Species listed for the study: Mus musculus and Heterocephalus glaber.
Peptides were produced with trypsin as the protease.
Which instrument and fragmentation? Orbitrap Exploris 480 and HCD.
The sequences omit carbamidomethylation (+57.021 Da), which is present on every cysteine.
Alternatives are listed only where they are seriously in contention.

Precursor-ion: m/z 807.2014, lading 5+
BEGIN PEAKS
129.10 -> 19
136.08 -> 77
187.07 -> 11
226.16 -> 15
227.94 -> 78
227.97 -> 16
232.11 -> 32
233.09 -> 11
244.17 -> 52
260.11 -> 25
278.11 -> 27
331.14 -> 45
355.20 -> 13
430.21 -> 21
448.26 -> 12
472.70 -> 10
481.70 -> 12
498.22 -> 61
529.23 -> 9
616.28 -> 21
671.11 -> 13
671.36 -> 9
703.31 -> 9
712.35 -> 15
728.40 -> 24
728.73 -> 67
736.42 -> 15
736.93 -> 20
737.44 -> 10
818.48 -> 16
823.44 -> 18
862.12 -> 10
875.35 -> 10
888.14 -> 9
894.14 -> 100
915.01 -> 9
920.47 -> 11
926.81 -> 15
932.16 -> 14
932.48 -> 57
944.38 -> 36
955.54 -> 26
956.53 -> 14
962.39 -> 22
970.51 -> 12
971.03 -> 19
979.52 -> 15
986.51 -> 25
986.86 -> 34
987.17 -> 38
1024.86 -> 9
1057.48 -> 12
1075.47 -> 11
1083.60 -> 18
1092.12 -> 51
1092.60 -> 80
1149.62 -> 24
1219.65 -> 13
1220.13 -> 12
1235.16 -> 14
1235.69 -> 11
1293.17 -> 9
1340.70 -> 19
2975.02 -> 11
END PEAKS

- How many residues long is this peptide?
  It contains 37 residues.

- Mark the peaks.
  244.17	y(2) +PK
448.26	y(4) +GF
818.48	y(8)
955.54	y(9) +H
1083.60	y(10) +Q
736.42	y(13) 2+ +FKL
915.01	y(16) 2+ +LED
979.52	y(17) 2+ +E
1092.12	y(19) 2+ +PK
728.40	y(19) 3+
1149.62	y(20) 2+ +D
823.44	y(22) 3+ +GI
1340.70	y(24) 2+ +PD
894.14	y(24) 3+
932.16	y(25) 3+ +N
986.51	y(26) 3+ +Y
260.11	b(2) +CV
331.14	b(3) +A
430.21	b(4) +V
616.28	b(6) +GE
703.31	b(7) +S
875.35	b(9) +DG
962.39	b(10) +S
1075.47	b(11) +I
129.10	y(1)-H2O
226.16	y(2)-H2O
970.51	y(17)-H2O 2+
971.03	y(17)-NH3 2+
944.38	b(10)-H2O
1057.48	b(11)-H2O
232.11	a(2)
187.07	internal-GE
278.11	internal-YN
355.20	internal-PKE
498.22	internal-PDGID
712.35	internal-PKELED
136.08	Imm-Y
736.93	y(13) 2+ M+1

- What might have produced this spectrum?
  CVAVGESDGSIYNPDGIDPKELEDFKLQHGSILGFPK
ID confidence: 0.99
Also possible: n/a

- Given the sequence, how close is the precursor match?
  The calculated m/z equals 807.1997; accordingly, the error equals +2.1 ppm.

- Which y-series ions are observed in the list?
  y2, y4, y8, y9, y10, y13, y16, y17, y19, y20, y22, y24, y25 and y26.

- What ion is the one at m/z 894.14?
  The ion observed at m/z 894.14 is y(24) 3+. It represents the last 24 residues (PDGIDPKELEDFKLQHGSILGFPK), charge 3+.

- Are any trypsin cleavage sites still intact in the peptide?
  The sequence shows 2: after K20 and K26.